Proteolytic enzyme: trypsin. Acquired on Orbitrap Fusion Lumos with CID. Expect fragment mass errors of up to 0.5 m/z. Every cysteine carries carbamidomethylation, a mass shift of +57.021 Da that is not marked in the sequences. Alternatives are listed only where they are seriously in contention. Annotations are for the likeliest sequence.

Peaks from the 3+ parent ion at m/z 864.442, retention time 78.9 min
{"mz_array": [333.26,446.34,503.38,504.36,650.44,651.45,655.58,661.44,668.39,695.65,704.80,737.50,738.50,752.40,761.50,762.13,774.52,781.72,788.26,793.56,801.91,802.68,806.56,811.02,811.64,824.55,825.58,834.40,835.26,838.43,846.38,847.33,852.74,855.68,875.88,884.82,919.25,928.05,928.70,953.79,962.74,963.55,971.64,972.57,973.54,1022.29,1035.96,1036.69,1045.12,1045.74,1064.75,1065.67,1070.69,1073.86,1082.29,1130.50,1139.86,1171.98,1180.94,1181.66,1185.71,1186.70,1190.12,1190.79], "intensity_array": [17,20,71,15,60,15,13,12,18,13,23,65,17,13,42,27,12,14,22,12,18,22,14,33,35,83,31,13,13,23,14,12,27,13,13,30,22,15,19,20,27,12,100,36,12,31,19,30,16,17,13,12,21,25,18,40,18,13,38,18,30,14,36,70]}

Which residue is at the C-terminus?
Arginine (R)

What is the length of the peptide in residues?
Number of residues: 24.

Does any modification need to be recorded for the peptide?
Modifications to report: none.

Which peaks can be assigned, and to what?
333.26 -> y3 +TGR | 446.34 -> y4 +L | 503.38 -> y5 +G | 650.44 -> y6 +F | 737.50 -> y7 +S | 824.55 -> y8 +S | 971.64 -> y9 +F | 1070.69 -> y10 +V | 1185.71 -> y11 +D | 1082.29 -> y20^2 | 1139.86 -> y21^2 +D | 1190.12 -> y22^2 +T | 761.50 -> b14^2 | 811.02 -> b15^2 +V | 884.82 -> b16^2 +F | 928.05 -> b17^2 +S | 1073.86 -> b20^2 +SFG | 1130.50 -> b21^2 +L | 1180.94 -> b22^2 +T | 806.56 -> y8-H2O | 919.25 -> b17-H2O^2 | 962.74 -> b18-H2O^2 | 1064.75 -> b20-H2O^2 | 504.36 -> y5 iso1 | 651.45 -> y6 iso1 | 738.50 -> y7 iso1 | 825.58 -> y8 iso1 | 972.57 -> y9 iso1 | 1186.70 -> y11 iso1

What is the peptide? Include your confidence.
LVTDGTDNHINLLDVFSSFGLTGR (0.99)

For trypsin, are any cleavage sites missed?
No, none.

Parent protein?
Serine hydroxymethyltransferase (glyA, U1FBK2), residues 360 to 383.

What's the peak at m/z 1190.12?
m/z 1190.12: y22^2, the last 22 residues (TDGTDNHINLLDVFSSFGLTGR), charge 2+.

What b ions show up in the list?
b14, b15, b16, b17, b20, b21 and b22.